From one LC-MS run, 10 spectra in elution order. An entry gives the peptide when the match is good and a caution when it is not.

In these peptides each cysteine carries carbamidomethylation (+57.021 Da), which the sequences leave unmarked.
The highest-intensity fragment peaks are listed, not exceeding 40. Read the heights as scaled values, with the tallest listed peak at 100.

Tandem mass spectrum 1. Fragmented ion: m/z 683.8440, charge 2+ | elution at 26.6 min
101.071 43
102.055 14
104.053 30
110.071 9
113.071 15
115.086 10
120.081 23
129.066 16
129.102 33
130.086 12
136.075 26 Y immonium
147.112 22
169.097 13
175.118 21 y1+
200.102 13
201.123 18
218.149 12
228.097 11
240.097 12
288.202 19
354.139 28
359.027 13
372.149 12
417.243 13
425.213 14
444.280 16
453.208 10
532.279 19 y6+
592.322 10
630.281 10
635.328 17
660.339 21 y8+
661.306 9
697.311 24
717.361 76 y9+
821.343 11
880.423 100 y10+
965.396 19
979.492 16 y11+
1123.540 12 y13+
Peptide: RSGSVYGGAGGSGVR 0.99
Chemical formula: C55H91N21O20
Protein match: Keratin, type I cytoskeletal 13-like (LOC115575999, A0A671WEC4)
Protein positions: 22-36
Protein's organism: Sparus aurata

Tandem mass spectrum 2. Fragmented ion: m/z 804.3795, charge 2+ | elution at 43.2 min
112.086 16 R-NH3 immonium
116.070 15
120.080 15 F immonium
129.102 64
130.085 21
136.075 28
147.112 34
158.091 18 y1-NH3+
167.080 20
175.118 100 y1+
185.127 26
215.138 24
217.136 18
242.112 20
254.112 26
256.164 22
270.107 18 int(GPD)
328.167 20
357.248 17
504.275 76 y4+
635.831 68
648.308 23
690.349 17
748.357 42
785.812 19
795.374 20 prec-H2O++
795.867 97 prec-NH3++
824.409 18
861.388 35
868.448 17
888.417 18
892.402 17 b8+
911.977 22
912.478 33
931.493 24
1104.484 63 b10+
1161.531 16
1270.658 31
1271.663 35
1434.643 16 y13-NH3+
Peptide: RGVSCQFGPDVTER 0.60; something unlisted 0.40

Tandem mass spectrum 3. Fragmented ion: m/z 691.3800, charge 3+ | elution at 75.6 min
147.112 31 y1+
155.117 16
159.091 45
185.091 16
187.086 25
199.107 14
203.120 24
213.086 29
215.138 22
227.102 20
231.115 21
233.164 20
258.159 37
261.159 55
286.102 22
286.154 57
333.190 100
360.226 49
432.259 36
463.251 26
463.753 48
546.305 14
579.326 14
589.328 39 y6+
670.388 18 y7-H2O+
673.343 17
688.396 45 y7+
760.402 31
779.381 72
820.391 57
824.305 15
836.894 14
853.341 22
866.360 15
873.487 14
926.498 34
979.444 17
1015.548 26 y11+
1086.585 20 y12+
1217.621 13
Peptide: QKYPELQVAGGNVVTAAQAK 0.90
Chemical formula: C91H150N26O29
Protein match: Inosine-5'-monophosphate dehydrogenase (IMPDH, A0A671VQF1)
Protein positions: 390-409
Protein's organism: Sparus aurata

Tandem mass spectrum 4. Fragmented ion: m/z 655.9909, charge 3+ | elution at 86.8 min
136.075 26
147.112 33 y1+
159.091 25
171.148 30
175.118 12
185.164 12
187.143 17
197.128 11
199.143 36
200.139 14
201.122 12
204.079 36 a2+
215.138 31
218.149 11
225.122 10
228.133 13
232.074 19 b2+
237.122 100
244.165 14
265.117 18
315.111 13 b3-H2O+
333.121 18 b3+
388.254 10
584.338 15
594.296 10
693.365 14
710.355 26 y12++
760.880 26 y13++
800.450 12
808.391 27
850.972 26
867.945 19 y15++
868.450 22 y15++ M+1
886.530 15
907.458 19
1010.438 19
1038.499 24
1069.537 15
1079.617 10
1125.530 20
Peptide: CATITPDEARVEEFSLK 0.90
Chemical formula: C84H136N22O30S
Protein match: Isocitrate dehydrogenase [NADP] (IDH2, A0A671XGY4)
Protein positions: 113-129
Protein's organism: Sparus aurata

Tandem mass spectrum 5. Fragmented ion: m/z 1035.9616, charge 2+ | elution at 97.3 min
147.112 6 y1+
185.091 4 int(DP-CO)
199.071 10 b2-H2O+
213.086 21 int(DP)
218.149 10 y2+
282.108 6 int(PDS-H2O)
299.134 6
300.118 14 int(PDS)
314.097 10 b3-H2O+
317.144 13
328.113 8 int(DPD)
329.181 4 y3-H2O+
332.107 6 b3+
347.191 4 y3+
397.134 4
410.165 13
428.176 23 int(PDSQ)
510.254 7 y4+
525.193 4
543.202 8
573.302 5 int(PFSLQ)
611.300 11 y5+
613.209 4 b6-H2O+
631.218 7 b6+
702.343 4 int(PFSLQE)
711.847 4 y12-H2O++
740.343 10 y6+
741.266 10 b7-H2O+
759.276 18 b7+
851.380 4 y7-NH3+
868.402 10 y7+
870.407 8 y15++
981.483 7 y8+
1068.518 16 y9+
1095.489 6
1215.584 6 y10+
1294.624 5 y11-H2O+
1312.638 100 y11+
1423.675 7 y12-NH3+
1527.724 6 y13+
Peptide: DTDPDSQPFSLQETYEAK 0.99
Chemical formula: C89H131N21O36
Protein match: Septin (SEPTIN8, A0A671YAC4)
Protein positions: 312-329
Protein's organism: Sparus aurata

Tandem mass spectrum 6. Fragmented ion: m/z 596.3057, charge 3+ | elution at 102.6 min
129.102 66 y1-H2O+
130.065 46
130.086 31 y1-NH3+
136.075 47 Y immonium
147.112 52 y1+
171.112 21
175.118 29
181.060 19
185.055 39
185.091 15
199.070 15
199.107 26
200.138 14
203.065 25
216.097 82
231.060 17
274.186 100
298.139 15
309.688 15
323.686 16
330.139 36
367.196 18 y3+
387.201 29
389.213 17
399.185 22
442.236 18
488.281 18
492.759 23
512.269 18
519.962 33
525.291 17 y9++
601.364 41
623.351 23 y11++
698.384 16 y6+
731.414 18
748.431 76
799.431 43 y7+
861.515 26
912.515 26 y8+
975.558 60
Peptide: DNPSQPVHLTAFLGYK 0.90
Chemical formula: C82H123N21O24
Protein match: Ribosomal protein L3 like (RPL3L, A0A671Y3H5)
Protein positions: 35-50
Protein's organism: Sparus aurata
Probably co-isolated: SQNLFLVDVR (2+), giving 175.118 y1+; 216.097 b2+; 274.186 y2+; 330.139 b3+; 389.213 y3+; 488.281 y4+; 601.364 y5+; 748.431 y6+; 861.515 y7+; 975.558 y8+

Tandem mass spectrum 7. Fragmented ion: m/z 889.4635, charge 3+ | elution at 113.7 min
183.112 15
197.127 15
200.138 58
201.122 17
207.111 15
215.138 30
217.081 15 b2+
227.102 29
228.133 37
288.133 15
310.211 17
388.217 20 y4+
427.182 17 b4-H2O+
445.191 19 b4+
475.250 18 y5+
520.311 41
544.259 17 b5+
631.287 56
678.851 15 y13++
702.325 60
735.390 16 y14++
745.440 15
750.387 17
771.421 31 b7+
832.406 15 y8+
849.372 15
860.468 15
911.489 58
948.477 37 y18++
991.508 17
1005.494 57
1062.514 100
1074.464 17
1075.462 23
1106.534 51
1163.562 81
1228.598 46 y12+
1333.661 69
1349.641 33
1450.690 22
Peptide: TDIDVKVPDVDIKGPEIDIESPSGK 0.90
Chemical formula: C116H192N28O43
Protein match: AHNAK nucleoprotein (AHNAK, A0A671VWS5)
Protein positions: 4478-4502
Protein's organism: Sparus aurata

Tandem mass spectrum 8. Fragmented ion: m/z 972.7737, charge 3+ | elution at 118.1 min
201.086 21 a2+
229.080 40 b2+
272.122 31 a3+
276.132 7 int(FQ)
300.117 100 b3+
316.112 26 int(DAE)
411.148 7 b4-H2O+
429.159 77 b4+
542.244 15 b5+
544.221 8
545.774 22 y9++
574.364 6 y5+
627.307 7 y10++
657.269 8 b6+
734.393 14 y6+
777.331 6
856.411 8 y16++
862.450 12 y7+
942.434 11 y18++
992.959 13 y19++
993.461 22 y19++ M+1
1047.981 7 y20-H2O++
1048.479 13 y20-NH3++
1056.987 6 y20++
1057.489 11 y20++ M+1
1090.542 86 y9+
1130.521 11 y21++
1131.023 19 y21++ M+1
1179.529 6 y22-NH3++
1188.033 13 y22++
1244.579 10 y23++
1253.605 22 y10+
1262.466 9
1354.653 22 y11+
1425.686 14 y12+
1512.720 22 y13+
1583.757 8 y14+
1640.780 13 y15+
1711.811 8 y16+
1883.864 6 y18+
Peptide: (+42.01)-ADAELDFQTGDAGASATYPMQCSALRK 0.99
Chemical formula: C122H190N34O45S2
Protein match: Eukaryotic translation initiation factor 5A (EIF5A, A0A671W771)
Protein positions: 2-28
Protein's organism: Sparus aurata

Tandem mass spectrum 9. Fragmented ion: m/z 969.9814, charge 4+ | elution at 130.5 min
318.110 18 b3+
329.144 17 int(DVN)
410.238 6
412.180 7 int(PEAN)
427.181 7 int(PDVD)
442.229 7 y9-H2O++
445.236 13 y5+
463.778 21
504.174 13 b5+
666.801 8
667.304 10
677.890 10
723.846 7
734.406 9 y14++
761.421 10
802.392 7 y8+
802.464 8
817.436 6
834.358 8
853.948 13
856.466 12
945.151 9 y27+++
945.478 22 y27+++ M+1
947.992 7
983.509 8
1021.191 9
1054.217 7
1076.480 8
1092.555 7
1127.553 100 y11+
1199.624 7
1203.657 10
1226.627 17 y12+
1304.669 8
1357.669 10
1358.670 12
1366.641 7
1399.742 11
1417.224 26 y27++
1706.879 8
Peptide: MEGADVDVNLPEANIDTKAPDVDIKVPEVDIEGPSGK 0.60; something unlisted 0.40

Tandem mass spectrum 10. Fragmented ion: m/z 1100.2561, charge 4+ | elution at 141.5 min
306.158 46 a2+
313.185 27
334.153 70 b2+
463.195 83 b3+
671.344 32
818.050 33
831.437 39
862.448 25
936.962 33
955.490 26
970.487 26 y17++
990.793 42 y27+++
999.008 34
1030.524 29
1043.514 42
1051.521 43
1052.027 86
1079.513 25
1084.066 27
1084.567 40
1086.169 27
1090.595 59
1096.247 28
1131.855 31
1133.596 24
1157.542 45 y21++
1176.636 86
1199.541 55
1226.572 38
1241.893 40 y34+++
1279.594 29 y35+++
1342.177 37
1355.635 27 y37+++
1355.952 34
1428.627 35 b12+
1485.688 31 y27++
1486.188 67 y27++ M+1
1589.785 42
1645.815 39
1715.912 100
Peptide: FWEVISDEHGIDPTGTYHGDSDLQLDRINVYYNEASGGK 0.60; something unlisted 0.40

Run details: Material from Sparus aurata was analysed. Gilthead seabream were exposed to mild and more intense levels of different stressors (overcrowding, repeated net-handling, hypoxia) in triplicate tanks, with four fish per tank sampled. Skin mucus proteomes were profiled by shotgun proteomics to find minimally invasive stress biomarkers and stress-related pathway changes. Experimental condition: material: skin mucus; treatment: hypoxia. The proteins were cleaved with trypsin. These spectra were measured on Q Exactive.